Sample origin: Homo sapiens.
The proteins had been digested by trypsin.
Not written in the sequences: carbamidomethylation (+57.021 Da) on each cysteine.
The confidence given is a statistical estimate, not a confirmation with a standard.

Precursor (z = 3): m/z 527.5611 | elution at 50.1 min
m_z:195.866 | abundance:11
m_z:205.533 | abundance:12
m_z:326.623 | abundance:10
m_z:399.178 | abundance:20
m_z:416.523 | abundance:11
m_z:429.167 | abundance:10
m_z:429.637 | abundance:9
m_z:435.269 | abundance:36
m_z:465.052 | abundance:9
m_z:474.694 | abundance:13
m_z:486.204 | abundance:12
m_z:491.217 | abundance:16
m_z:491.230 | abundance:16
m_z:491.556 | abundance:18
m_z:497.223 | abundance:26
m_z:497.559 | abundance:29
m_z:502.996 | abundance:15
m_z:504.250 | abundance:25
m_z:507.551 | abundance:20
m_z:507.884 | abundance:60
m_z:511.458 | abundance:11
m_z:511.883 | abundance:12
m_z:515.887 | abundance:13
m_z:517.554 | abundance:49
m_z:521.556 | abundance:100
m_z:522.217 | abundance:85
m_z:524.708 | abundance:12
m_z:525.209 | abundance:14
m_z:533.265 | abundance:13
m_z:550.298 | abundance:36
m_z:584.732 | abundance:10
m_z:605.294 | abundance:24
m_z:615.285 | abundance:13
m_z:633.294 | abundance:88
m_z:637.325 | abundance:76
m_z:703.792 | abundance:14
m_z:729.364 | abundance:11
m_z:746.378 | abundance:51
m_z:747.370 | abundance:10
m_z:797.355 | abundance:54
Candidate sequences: no confident match
Precursor neutral mass: 1579.661 Da